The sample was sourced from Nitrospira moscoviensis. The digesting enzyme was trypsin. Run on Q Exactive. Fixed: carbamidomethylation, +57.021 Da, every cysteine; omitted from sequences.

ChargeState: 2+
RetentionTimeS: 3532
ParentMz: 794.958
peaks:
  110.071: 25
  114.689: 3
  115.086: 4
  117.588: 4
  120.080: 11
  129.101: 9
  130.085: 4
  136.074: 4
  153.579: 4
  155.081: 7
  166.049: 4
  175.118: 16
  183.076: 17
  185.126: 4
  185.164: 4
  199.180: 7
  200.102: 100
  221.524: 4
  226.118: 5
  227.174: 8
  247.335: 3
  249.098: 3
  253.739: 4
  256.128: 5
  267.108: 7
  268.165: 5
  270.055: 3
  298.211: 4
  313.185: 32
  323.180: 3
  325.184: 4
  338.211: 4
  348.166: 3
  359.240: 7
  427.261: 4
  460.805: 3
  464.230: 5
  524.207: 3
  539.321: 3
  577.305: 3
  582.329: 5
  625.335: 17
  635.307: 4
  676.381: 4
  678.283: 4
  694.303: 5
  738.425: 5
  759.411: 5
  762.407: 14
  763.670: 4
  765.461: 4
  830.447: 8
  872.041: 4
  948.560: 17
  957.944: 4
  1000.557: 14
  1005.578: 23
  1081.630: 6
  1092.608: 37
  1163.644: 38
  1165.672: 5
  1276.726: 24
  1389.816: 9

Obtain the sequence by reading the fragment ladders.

The precursor has m/z 794.958 and charge 2+, which gives a neutral mass of 1587.901 Da.

y fragments, read from the C-terminus, starting with one water and one proton (19.018):
y1 175.118: +156.100 = R
y3 359.240: +184.122 = a gap, perhaps A + L/I
y5 625.335: +266.095 = a gap, perhaps E + H
y? 948.560: +323.225 = unidentified residues
y? 1005.578: +57.018 = G
y? 1092.608: +87.030 = S
y? 1163.644: +71.036 = A
y? 1276.726: +113.082 = L/I
y? 1389.816: +113.090 = L/I
From the end of the y ladder to the whole peptide (MH+): 199.09 = a gap, perhaps A + Q

From a start of one proton (1.007), the b ions read from the N-terminal end:
b2 200.102: +199.095 = a gap, perhaps A + Q
b3 313.185: +113.083 = L/I
b? 738.425: +425.240 = unidentified residues

The complement of y 948.560 lies 97.07 from b 738.425: P
The complement of y 625.335 lies 226.16 from b 738.425: maybe L/I + L/I

What the steps support is [199.095 Da]LLASGP[226.16 Da][266.095 Da][184.122 Da]R; they leave the rest open. Mass does not tell L from I, so L stands for either.

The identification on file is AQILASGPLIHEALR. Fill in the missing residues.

Gap 199.095 -> AQ (199.096)
Gap 226.16 -> LI (226.168)
Gap 266.095 -> HE (266.102)
Gap 184.122 -> AL (184.121)
Whole peptide: calculated 1587.910 Da, measured 1587.901.

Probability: 99%
Matched peaks: 110.071 = immonium H, 155.081 = int(GP), 175.118 = y_1, 183.076 = b_2-NH3, 185.126 = int(LA), 199.180 = int(IL-CO), 200.102 = b_2, 227.174 = int(IL), 249.098 = int(HE-H2O), 267.108 = int(HE), 268.165 = int(GPL), 298.211 = int(ILA), 313.185 = b_3, 359.240 = y_3, 582.329 = y_11(2+), 625.335 = y_5, 738.425 = b_8, 948.560 = y_8, 1005.578 = y_9, 1092.608 = y_10, 1163.644 = y_11, 1276.726 = y_12, 1389.816 = y_13